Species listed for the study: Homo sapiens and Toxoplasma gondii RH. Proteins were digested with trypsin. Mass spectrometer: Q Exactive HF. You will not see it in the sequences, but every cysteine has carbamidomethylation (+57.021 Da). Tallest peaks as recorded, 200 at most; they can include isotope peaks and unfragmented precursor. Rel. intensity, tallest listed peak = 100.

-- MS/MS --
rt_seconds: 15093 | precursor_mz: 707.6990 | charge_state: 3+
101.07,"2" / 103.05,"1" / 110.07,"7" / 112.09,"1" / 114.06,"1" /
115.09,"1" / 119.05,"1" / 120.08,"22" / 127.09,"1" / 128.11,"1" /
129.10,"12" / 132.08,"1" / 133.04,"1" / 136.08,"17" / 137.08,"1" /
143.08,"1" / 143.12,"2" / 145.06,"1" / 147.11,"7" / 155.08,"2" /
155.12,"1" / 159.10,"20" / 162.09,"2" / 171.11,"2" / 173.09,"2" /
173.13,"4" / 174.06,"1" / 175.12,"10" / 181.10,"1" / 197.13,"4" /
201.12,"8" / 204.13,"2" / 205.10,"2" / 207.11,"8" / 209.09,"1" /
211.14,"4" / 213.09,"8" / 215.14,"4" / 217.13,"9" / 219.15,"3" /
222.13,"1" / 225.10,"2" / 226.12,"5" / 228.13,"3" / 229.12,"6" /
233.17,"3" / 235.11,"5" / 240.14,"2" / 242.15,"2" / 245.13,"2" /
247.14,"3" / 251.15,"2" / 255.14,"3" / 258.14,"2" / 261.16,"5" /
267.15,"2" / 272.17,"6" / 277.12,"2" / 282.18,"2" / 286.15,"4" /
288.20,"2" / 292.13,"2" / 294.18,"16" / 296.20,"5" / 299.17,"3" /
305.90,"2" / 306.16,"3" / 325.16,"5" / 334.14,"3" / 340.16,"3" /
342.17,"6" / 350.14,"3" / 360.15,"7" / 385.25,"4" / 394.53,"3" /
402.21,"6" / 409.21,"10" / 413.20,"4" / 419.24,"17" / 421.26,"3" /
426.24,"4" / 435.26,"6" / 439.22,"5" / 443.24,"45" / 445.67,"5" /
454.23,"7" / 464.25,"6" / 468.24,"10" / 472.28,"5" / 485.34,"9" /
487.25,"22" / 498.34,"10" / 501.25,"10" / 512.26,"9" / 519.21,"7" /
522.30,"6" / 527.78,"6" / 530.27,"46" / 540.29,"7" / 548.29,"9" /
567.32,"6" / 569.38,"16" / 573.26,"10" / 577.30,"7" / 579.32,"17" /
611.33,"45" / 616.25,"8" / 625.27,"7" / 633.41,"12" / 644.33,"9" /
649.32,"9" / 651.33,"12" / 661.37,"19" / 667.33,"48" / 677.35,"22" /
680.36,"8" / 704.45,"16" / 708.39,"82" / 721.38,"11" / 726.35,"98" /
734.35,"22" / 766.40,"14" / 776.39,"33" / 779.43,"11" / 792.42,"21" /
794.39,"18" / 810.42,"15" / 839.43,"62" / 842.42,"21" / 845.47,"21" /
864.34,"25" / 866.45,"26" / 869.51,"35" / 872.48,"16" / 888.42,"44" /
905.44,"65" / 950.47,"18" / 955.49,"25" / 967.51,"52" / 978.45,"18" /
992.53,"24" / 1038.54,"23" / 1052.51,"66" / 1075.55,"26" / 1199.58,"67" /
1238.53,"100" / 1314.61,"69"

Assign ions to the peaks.
175.12 y1; 540.29 y4; 611.33 y5; 726.35 y6; 839.43 y7; 967.51 y8; 1038.54 y9; 721.38 b6; 792.42 b7; 955.49 b8; 950.47 y8-NH3; 334.14 DAF internal; 101.07 imm Q; 110.07 imm H; 112.09 imm R-NH3; 120.08 imm F; 136.08 imm Y; 137.08 imm Y M+1

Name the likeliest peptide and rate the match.
LLELHDAYQAQIDAFFAR
Probability: 99%

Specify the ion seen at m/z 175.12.
The peak at m/z 175.12 is y1: the last residue (R), charge 1+.

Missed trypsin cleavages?
Missed cleavages: none.